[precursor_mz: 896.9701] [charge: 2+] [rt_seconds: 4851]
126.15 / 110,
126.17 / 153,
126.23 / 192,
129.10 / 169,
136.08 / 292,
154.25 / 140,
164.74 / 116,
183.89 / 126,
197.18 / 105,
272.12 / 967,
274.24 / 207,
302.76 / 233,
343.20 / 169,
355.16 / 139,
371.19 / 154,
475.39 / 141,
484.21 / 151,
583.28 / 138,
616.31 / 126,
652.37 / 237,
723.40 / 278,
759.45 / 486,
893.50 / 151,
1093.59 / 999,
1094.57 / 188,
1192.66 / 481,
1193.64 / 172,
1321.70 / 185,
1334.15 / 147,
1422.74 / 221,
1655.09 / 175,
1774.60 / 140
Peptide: VGDVTEVAEAVAFLASSK
Estimated probability: 90%
Lower-ranked matches: n/a
Calculated mass: 1791.9254 Da; Error: +0.1 ppm; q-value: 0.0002; Measured neutral mass: 1791.926 Da; Order not fixed by the main ion series: V1-D3, A8-E9, A10-V11, F13-K18
Fragment annotation:
129.10	a2
272.12	b3
343.20	a4
371.19	b4
652.37	y6
723.40	y7
893.50	y9
1093.59	y11
1192.66	y12
1321.70	y13
1422.74	y14

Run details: The biological source of the sample is Drosophila melanogaster. Recorded for this sample: material: flight muscle. The digesting enzyme was trypsin. Acquisition: HCD on Q Exactive HF.